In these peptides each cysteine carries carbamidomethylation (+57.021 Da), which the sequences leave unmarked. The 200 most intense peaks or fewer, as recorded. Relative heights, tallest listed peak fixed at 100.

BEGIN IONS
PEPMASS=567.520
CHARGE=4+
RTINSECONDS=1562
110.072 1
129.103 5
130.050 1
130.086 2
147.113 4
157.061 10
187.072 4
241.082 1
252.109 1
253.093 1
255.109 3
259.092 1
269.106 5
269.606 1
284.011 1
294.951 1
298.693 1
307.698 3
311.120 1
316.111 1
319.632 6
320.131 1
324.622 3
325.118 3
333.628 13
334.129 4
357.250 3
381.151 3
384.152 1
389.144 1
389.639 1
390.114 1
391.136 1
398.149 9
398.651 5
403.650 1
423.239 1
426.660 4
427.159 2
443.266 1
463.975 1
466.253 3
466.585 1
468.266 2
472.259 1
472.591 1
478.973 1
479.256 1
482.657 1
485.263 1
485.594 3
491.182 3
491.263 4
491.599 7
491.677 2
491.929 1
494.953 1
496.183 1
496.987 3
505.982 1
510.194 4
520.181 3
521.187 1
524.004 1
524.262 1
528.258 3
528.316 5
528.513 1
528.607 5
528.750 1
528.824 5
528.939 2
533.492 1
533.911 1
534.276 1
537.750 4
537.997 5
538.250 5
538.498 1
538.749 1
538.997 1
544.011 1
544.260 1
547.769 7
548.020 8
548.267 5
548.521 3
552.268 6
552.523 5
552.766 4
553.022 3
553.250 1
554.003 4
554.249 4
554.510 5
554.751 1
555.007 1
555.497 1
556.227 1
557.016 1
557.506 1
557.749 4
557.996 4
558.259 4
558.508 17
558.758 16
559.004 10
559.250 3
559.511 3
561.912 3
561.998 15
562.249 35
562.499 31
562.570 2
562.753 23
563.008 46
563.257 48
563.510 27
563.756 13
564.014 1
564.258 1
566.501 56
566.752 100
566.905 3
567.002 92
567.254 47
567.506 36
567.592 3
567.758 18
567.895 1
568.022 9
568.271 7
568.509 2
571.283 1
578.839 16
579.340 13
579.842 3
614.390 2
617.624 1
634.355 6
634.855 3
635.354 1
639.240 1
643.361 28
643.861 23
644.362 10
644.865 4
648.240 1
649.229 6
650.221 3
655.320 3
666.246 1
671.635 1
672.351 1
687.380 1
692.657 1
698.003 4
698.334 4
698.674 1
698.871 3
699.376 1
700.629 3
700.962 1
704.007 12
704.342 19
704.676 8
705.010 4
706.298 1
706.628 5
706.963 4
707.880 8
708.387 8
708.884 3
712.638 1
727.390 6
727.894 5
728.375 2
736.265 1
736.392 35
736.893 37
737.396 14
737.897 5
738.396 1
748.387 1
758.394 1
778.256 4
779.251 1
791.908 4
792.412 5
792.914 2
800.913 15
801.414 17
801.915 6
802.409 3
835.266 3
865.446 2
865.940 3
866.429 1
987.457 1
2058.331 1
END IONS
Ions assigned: 563.257: precursor-NH3++++, 736.893: y13++ isotope, 736.392: y13++, 643.361: y11++, 563.510: precursor-NH3++++ isotope, 643.861: y11++ isotope, 704.342: y18+++ isotope, 801.414: y14++ isotope, 578.839: y10++, 800.913: y14++, 737.396: y13++ 2nd isotope, 579.340: y10++ isotope, 563.756: precursor-NH3++++ 2nd isotope, 704.007: y18+++, 644.362: y11++ 2nd isotope, 704.676: y18+++ 2nd isotope, 708.387: y12++ isotope, 707.880: y12++, 491.599: y13+++ isotope, 801.915: y14++ 2nd isotope, 634.355: y11-H2O++, 727.390: y13-H2O++, 129.103: y1-H2O, 792.412: y14-H2O++ isotope, 528.316: y9++, 737.897: y13++ 3rd isotope, 727.894: y13-H2O++ isotope, 147.113: y1, 491.263: y13+++, 644.865: y11++ 3rd isotope, 705.010: y18+++ 3rd isotope, 187.072: int(EG), 510.194: int(HNEE), 791.908: y14-H2O++, 579.842: y10++ 2nd isotope, 357.250: y3, 520.181: b4-H2O, 708.884: y12++ 2nd isotope, 634.855: y11-H2O++ isotope, 528.258: y18++++, 325.118: b5-H2O++, 698.871: y12-H2O++, 307.698: y5++, 381.151: a3, 792.914: y14-H2O++ 2nd isotope, 130.086: y1-NH3, 491.677: b8++, 614.390: y5, 528.513: y18++++ isotope, 130.050: a1, 491.929: y13+++ 2nd isotope, 391.136: b3-H2O, 252.109: int(HN), 298.693: y5-H2O++, 389.639: b6-H2O++, 699.376: y12-H2O++ isotope, 241.082: int(EE-H2O), 110.072: Imm-H, 534.276: y14+++, 472.591: y12+++ isotope, 443.266: y7++, 259.092: int(EE), 635.354: y11-H2O++ 2nd isotope, 472.259: y12+++, 521.187: b4-H2O isotope
Proposed peptide: [+42.0106]-DHNEEEGEETGLRDEKPIK
Certainty: firm
Mods: acetylation on the N-terminus
Bond coverage: 11 of 18
Protein: Leucine-rich repeat flightless-interacting protein 1 (LRRFIP1, Q32MZ4)
Species: Homo sapiens
Neutral mass: 2266.051 Da

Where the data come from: Sample species: Homo sapiens. Enzyme: trypsin. Ion dissociation was performed by HCD.